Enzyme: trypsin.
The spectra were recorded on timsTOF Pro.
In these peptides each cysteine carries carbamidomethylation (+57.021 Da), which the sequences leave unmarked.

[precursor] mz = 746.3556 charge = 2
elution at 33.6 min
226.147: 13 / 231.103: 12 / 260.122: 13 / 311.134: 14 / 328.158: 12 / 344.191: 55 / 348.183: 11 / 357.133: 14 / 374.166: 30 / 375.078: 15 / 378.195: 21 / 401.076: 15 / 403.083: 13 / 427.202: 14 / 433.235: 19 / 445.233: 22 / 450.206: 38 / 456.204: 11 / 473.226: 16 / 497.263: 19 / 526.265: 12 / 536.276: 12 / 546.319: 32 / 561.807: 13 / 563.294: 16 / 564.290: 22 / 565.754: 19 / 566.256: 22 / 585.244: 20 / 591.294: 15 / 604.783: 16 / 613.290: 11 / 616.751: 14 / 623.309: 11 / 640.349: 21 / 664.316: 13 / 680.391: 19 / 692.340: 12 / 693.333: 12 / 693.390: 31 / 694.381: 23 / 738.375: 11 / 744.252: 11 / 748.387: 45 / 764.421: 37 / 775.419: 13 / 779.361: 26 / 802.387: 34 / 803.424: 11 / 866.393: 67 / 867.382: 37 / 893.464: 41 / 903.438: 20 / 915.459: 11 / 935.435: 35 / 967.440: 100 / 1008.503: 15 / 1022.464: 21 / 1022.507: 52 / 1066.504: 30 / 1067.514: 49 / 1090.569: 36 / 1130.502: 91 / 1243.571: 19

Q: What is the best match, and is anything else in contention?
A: FTIYTSSELQM[+15.9949]R (99%)

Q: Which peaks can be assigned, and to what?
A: 450.206: y3 | 563.294: y4 | 779.361: y6 | 866.393: y7 | 967.440: y8 | 1130.502: y9 | 565.754: y9++ | 903.438: y8-CH4SO | 1066.504: y9-CH4SO | 613.290: y10-H2O++ | 344.191: b3-H2O | 378.195: TIY internal | 566.256: y9++ isotope

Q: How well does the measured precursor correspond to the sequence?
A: A theoretical m/z of 746.3610 puts the error at -7.3 ppm.

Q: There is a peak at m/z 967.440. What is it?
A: The ion observed at m/z 967.440 is y8. It represents the last 8 residues (TSSELQMR), charge 1+.

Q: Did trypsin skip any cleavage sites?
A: There are none.